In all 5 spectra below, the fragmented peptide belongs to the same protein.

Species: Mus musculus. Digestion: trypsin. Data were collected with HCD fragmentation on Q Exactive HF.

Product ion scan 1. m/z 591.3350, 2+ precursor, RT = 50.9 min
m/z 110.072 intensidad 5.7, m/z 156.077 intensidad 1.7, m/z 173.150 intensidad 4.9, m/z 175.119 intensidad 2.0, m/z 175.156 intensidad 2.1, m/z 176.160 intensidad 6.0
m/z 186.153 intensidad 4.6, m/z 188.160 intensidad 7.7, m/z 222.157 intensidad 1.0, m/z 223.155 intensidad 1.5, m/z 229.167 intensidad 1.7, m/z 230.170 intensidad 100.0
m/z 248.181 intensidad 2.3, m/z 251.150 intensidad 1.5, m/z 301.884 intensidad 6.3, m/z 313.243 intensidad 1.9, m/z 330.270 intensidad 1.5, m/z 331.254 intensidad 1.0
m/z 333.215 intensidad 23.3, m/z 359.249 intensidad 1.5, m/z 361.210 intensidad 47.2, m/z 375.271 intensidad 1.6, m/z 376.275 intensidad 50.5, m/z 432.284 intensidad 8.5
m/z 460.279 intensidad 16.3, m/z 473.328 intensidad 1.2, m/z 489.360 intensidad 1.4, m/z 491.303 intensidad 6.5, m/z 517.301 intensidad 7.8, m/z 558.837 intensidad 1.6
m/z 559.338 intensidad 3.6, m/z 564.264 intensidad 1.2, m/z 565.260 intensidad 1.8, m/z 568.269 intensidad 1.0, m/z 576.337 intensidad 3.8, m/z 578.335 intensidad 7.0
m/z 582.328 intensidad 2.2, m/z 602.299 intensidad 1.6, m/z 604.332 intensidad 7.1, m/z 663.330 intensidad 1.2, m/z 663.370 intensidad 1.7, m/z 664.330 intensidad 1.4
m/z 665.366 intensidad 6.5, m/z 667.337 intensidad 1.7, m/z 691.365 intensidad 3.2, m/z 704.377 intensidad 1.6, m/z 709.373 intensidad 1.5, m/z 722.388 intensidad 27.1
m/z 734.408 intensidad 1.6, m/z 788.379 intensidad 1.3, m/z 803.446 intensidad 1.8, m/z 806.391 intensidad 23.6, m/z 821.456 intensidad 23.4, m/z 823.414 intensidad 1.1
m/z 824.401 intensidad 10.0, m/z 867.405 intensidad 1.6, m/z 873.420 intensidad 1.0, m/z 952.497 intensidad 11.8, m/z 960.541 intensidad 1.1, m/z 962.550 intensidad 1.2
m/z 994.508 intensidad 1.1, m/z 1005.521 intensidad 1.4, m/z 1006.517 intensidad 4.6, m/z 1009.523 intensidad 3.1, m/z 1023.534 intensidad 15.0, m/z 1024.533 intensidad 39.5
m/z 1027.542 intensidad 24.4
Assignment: (+229.16)-MVGSSDK(+229.16), probability 0.99
Fragment matches: 230.170 [whole tag], 333.215 [a1], 359.249 [y1-NH3], 361.210 [b1], 376.275 [y1], 432.284 [a2], 460.279 [b2], 491.303 [y2], 517.301 [b3], 576.337 [a4], 578.335 [y3], 582.328 [p-H2O^2+], 604.332 [b4], 663.370 [a5], 665.366 [y4], 691.365 [b5], 704.377 [y5-H2O], 722.388 [y5], 788.379 [b6-H2O], 803.446 [y6-H2O], 806.391 [b6], 821.456 [y6]

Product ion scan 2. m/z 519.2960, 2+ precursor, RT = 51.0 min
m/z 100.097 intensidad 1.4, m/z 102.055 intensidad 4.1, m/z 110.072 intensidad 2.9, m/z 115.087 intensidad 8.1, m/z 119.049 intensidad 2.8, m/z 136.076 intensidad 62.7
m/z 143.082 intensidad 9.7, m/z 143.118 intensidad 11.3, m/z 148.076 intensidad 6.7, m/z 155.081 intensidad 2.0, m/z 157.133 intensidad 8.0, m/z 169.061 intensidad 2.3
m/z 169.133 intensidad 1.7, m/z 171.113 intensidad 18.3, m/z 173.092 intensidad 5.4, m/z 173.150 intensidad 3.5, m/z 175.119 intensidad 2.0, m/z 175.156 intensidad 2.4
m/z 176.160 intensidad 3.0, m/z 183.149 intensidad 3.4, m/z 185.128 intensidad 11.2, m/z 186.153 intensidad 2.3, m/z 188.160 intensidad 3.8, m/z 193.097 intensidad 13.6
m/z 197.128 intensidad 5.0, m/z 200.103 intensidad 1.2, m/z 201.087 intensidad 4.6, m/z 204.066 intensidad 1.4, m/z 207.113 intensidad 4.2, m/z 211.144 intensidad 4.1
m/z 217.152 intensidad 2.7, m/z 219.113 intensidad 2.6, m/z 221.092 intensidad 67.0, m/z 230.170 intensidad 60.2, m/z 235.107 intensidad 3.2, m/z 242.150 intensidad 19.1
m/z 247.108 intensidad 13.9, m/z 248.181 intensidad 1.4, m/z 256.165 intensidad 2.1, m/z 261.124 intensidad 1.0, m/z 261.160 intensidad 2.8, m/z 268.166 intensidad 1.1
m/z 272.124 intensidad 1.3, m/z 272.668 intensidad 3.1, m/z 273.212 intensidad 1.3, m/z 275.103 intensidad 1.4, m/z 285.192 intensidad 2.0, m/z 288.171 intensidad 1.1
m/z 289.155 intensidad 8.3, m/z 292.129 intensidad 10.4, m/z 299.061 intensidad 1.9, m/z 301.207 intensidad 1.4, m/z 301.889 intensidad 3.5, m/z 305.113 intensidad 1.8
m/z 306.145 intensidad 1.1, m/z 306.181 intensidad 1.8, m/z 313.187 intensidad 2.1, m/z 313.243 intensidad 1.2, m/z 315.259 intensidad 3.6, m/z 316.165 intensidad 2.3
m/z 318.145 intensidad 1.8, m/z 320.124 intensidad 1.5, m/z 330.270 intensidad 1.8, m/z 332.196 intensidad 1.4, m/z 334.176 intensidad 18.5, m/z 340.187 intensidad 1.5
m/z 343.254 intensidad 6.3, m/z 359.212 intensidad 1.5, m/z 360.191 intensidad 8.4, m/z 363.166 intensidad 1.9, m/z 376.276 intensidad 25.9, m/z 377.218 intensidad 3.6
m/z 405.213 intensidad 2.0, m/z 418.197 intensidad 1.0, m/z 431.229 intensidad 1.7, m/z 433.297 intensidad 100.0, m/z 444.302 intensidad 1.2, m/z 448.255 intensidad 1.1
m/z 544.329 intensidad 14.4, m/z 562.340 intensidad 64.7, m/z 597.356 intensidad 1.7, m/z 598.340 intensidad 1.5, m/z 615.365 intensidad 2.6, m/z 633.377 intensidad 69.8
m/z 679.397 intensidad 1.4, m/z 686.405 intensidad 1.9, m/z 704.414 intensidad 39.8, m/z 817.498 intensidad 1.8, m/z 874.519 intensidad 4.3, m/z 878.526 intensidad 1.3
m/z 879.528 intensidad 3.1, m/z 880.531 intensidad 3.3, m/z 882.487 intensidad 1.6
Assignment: YGLAAEGK(+229.16), probability 0.99
Fragment matches: 102.055 [immonium E], 115.087 [int. AA-CO], 136.076 [immonium Y], 143.082 [int. AA], 143.118 [int. GL-CO], 157.133 [int. LA-CO], 171.113 [int. GL], 173.092 [int. AE-CO], 185.128 [int. LA], 193.097 [a2], 201.087 [int. AE], 221.092 [b2], 230.170 [whole tag], 242.150 [int. GLA], 256.165 [int. LAA], 272.124 [int. AAE], 306.181 [a3], 313.187 [int. GLAA], 316.165 [b3-H2O], 334.176 [b3], 376.276 [y1], 377.218 [a4], 405.213 [b4], 433.297 [y2], 544.329 [y3-H2O], 562.340 [y3], 615.365 [y4-H2O], 633.377 [y4], 686.405 [y5-H2O], 704.414 [y5], 817.498 [y6], 874.519 [y7]

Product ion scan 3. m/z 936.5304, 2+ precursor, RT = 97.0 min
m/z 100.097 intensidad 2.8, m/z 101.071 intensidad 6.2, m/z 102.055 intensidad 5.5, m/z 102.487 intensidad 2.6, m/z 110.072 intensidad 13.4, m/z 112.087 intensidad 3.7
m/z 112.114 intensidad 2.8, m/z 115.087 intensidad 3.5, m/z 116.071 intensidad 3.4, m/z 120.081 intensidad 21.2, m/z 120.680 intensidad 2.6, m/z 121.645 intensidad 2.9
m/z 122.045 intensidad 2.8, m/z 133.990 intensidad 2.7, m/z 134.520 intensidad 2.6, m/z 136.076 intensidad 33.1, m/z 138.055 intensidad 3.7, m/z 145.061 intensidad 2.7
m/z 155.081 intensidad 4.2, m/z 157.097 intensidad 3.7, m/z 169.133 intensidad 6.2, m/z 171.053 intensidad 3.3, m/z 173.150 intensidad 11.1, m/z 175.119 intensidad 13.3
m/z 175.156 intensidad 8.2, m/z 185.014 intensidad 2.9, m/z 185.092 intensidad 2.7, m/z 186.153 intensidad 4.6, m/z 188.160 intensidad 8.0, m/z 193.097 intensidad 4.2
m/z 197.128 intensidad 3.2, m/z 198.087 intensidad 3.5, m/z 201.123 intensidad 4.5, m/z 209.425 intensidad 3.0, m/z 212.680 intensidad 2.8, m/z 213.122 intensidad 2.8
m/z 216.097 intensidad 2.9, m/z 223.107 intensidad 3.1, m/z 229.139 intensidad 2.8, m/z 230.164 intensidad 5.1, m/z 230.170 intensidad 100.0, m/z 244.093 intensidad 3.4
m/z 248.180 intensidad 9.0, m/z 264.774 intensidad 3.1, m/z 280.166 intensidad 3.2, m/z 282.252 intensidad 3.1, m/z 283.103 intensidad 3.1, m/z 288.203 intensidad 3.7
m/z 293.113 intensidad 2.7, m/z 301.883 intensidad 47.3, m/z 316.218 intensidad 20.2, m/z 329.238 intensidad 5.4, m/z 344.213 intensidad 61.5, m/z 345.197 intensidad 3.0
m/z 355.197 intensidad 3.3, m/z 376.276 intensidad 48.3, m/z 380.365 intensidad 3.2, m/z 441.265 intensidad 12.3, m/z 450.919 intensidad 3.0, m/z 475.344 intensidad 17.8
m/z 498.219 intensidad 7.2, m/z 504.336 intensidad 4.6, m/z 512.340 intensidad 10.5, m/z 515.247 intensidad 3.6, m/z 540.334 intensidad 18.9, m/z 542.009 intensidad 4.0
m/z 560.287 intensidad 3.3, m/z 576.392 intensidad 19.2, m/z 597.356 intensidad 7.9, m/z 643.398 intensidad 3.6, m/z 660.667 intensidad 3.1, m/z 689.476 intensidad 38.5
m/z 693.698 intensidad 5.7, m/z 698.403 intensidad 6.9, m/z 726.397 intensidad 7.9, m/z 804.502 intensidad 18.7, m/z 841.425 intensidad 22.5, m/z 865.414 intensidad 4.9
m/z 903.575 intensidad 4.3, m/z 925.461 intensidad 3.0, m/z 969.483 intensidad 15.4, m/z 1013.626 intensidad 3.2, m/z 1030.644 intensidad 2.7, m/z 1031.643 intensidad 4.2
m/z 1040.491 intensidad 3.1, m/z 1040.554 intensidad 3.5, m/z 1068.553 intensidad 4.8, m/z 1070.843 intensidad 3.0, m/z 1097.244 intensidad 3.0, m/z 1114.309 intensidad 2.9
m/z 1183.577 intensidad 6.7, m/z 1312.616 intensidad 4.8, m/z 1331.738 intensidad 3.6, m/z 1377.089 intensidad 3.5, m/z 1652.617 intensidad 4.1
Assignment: (+229.16)-NPVGEDQVN(+0.98)LTVK(+229.16), probability 0.99
Fragment matches: 101.071 [immonium Q], 102.055 [immonium E], 157.097 [int. VG], 169.133 [int. PV-CO], 197.128 [int. PV], 201.123 [int. TV], 216.097 [int. DQ-CO], 230.170 [whole tag], 244.093 [int. DQ], 316.218 [a1], 344.213 [b1], 376.276 [y1], 441.265 [b2], 475.344 [y2], 498.219 [int. PVGED], 512.340 [a3], 540.334 [b3], 576.392 [y3], 597.356 [b4], 689.476 [y4], 698.403 [a5], 726.397 [b5], 804.502 [y5], 841.425 [b6], 903.575 [y6], 969.483 [b7], 1013.626 [y7-H2O], 1040.554 [a8], 1068.553 [b8], 1183.577 [b9]

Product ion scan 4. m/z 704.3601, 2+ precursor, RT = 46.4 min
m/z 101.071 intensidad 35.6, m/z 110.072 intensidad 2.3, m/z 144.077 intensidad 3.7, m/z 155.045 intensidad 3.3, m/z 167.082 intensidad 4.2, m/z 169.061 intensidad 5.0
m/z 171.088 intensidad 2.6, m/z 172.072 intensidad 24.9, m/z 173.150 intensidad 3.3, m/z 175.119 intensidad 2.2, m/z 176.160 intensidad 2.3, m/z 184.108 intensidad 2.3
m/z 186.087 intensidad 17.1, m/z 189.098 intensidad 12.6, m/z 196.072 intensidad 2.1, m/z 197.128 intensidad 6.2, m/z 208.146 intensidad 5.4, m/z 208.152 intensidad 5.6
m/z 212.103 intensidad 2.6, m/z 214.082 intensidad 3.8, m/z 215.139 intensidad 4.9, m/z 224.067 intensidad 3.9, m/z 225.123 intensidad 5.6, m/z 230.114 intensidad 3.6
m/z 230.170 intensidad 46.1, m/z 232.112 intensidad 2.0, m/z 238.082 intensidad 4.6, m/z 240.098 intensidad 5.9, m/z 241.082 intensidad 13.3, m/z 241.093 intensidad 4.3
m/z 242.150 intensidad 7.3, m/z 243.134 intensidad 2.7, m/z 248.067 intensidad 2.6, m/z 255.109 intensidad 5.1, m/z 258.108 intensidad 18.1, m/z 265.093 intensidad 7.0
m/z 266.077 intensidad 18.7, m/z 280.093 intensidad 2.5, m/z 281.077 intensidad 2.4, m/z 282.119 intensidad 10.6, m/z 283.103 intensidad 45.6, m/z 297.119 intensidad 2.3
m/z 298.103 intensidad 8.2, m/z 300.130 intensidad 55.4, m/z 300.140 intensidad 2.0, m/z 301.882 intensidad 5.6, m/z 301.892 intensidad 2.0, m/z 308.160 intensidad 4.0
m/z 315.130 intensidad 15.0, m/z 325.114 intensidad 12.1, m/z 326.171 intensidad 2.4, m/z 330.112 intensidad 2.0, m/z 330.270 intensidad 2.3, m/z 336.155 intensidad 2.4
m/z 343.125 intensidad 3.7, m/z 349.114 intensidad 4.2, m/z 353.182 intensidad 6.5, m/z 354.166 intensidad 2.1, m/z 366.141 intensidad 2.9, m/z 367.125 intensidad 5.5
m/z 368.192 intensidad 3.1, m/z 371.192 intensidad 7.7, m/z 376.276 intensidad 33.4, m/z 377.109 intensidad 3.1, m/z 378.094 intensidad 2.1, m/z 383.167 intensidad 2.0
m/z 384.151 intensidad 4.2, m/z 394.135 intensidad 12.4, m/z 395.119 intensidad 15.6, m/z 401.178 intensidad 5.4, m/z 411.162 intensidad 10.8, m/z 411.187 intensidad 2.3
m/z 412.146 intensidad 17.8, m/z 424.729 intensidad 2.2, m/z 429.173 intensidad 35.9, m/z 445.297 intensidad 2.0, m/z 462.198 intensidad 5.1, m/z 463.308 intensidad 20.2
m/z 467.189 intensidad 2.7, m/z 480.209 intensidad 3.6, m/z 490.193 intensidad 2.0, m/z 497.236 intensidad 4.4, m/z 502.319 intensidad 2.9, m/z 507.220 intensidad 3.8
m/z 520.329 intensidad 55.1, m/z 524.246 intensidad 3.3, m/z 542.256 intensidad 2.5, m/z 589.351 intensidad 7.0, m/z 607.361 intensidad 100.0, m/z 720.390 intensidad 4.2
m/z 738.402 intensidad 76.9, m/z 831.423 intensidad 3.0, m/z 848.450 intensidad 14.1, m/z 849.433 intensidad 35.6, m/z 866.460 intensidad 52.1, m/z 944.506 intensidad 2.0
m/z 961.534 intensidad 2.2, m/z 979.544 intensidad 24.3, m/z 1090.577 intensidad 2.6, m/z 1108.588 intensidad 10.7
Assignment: NGQEIQMSGSK(+229.16), probability 0.99
Fragment matches: 101.071 [immonium Q], 144.077 [a2], 155.045 [b2-NH3], 172.072 [b2], 186.087 [int. GQ], 215.139 [int. EI-CO], 225.123 [int. EI-H2O], 230.114 [int. QE-CO], 230.170 [whole tag], 240.098 [int. QE-H2O], 242.150 [int. IQ], 243.134 [int. EI], 258.108 [int. QE], 282.119 [b3-H2O], 283.103 [b3-NH3], 297.119 [int. GQE-H2O], 300.130 [b3], 315.130 [int. GQE], 353.182 [int. QEI-H2O], 371.192 [int. QEI], 376.276 [y1], 401.178 [a4], 411.162 [b4-H2O], 412.146 [b4-NH3], 424.729 [y6-H2O^2+], 429.173 [b4], 445.297 [y2-H2O], 463.308 [y2], 502.319 [y3-H2O], 520.329 [y3], 524.246 [b5-H2O], 542.256 [b5], 589.351 [y4-H2O], 607.361 [y4], 720.390 [y5-H2O], 738.402 [y5], 848.450 [y6-H2O], 849.433 [y6-NH3], 866.460 [y6], 961.534 [y7-H2O], 979.544 [y7], 1090.577 [y8-H2O], 1108.588 [y8]

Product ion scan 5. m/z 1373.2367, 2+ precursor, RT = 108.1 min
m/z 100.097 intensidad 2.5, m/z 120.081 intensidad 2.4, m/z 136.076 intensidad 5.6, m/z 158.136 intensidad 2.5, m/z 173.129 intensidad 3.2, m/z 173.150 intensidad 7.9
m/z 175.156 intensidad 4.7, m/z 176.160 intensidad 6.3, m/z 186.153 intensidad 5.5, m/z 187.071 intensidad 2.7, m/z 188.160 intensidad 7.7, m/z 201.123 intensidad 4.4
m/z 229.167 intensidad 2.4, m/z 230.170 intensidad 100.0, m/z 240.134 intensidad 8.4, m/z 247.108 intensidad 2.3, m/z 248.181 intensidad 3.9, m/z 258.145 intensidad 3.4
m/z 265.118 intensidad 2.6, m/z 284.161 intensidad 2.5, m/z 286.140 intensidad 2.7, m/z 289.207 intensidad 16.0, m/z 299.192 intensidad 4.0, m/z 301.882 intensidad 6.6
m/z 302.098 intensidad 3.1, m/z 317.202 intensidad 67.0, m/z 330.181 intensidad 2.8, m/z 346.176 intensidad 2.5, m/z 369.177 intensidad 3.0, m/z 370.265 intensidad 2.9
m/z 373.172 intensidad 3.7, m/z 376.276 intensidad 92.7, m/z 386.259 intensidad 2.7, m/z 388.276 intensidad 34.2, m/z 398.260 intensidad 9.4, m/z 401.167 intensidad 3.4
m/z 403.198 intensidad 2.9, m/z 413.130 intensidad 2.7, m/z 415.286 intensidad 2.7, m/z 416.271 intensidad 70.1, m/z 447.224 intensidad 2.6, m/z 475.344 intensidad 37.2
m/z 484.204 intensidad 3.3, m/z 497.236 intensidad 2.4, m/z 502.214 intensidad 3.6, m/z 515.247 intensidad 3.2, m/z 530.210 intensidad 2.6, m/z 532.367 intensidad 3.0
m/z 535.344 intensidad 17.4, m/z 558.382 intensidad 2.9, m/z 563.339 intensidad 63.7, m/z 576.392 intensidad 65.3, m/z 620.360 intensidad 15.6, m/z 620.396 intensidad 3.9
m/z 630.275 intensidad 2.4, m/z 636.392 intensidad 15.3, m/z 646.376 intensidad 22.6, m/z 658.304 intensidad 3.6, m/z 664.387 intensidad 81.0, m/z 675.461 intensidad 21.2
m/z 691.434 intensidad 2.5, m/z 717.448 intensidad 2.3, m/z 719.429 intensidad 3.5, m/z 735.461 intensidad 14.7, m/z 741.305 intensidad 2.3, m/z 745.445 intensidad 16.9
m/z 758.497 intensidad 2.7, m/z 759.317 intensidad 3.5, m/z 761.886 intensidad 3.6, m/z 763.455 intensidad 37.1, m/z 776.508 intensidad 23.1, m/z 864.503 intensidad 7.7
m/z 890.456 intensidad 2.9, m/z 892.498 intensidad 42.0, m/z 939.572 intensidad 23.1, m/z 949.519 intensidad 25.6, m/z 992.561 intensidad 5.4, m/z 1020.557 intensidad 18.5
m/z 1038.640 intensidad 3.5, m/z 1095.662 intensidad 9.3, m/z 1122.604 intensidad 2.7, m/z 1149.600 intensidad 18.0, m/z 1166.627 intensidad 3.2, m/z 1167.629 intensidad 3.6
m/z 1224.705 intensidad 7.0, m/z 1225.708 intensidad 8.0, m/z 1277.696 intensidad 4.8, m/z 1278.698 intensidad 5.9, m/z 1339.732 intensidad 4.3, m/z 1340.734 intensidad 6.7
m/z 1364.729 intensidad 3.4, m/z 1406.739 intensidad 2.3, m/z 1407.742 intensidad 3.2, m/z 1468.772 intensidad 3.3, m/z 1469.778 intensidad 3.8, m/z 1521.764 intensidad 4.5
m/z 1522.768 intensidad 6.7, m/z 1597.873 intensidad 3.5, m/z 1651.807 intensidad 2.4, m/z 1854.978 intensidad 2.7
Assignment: SVFTVEGAEK(+229.16)EDEGVYTVTVK(+229.16), probability 0.99
Fragment matches: 120.081 [immonium F], 136.076 [immonium Y], 230.170 [whole tag], 286.140 [int. VEG], 302.098 [int. DEG], 376.276 [y1], 401.167 [int. DEGV], 475.344 [y2], 558.382 [y3-H2O], 576.392 [y3], 675.461 [y4], 758.497 [y5-H2O], 776.508 [y5], 939.572 [y6], 1038.640 [y7], 1095.662 [y8], 1224.705 [y9], 1225.708 [y9 M+1], 1277.696 [b10], 1278.698 [b10 M+1], 1339.732 [y10], 1340.734 [y10 M+1], 1364.729 [p-NH3^2+], 1406.739 [b11], 1407.742 [b11 M+1], 1468.772 [y11], 1469.778 [y11 M+1], 1521.764 [b12], 1522.768 [b12 M+1]

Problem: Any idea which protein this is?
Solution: Myosin-binding protein C, cardiac-type (Mybpc3, O70468).

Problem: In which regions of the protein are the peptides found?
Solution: YGLAAEGK (55-62), NGQEIQMSGSK (395-405), SVFTVEGAEKEDEGVYTVTVK (730-750), NPVGEDQVNLTVK (751-763), MVGSSDK (1140-1146).

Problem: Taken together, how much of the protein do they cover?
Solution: The peptides cover 60 of the 1270 residues, i.e. 5%.